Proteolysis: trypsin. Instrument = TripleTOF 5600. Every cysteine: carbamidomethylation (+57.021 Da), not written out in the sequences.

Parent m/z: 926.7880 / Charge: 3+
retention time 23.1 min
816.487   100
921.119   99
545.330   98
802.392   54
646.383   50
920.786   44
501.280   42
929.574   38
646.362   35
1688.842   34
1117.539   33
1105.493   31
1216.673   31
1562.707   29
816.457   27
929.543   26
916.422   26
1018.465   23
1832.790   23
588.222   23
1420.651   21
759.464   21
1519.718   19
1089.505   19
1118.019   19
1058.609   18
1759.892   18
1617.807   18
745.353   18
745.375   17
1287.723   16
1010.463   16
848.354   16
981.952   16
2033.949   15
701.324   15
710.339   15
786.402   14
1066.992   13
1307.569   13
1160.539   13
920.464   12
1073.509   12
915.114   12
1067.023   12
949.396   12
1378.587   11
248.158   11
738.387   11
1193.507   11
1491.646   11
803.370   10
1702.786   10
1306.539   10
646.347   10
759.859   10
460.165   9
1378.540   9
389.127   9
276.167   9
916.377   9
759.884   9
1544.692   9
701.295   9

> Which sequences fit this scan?
SGDEAQLM[+15.9949]TGVTGDLAGTELGLTPSLTK
Confidence: fairly high
Not ruled out: none in contention

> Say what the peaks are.
* 248.16 = y2
* 389.13 = b4
* 460.17 = b5
* 545.33 = y5
* 588.22 = b6
* 646.38 = y6
* 759.46 = y7
* 816.49 = y8
* 848.35 = b8
* 920.79 = precursor-H2O^3+
* 921.12 = precursor-NH3^3+
* 929.57 = y9
* 949.40 = b9
* 1058.61 = y10
* 1105.49 = b11
* 1216.67 = y12
* 1287.72 = y13
* 1378.59 = b14
* 1491.65 = b15
* 1544.69 = b16-H2O
* 1562.71 = b16
* 1702.79 = b18-H2O
* 1832.79 = b19-NH3

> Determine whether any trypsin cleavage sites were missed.
No.

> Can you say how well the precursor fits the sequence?
Calculated m/z: 926.7953; error: -7.9 ppm.

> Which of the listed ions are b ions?
b4, b5, b6, b8, b9, b11, b14, b15 and b16.